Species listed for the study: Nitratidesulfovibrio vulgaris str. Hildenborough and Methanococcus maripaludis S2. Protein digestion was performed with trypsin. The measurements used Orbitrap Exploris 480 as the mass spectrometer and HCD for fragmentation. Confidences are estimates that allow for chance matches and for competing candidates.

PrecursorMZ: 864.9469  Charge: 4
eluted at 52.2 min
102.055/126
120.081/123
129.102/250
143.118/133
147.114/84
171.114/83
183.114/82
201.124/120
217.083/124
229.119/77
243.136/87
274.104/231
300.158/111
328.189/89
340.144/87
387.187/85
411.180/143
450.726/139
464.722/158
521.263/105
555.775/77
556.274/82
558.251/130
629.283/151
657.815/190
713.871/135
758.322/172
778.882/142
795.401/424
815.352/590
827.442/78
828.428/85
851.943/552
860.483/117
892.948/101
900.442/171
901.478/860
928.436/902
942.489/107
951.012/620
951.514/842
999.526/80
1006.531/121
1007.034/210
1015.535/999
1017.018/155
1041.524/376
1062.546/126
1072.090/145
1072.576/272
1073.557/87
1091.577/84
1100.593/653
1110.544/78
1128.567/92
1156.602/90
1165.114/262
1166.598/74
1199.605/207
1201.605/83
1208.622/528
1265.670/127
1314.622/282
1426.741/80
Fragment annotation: {"y17++": 1015.535, "b9": 928.436, "y15++": 901.478, "y16++ iso1": 951.514, "y19++": 1100.593, "y16++": 951.012, "b8": 815.352, "y14++": 851.943, "y21++": 1208.622, "y13++": 795.401, "b10": 1041.524, "b13": 1314.622, "y20++": 1165.114, "y1-H2O": 129.102, "int(SEG)": 274.104, "y17-NH3++": 1007.034, "y10": 1199.605, "b13++": 657.815, "b7": 758.322, "a9": 900.442, "b9++": 464.722, "b6": 629.283, "y18++": 1072.090, "b4": 411.180, "b15++": 778.882, "y12++": 713.871, "int(GL-CO)": 143.118, "b5": 558.251, "immonium E": 102.055, "y9": 1062.546, "int(SE)": 217.083, "immonium F": 120.081, "y17-H2O++": 1006.531, "int(LS)": 201.124, "y7": 860.483, "int(EGL)": 300.158, "y16-NH3++": 942.489, "b10++": 521.263, "b11": 1128.567, "y20-NH3++": 1156.602, "int(EVV)": 328.189, "b3": 340.144, "int(IE)": 243.136, "int(LSEG)": 387.187, "y1": 147.114, "y19-H2O++": 1091.577, "int(GL)": 171.114, "b11-H2O++ iso1": 556.274, "int(LS-H2O)": 183.114, "y12": 1426.741, "b11-H2O": 1110.544, "b11-H2O++": 555.775, "int(EV)": 229.119}
Call: MAHAFAEGLLSEGIEVVIYNLHSDERSEIVK - 99%
PTMs: none
Explained intensity: 91%
Backbone bonds with an ion: 21 of 30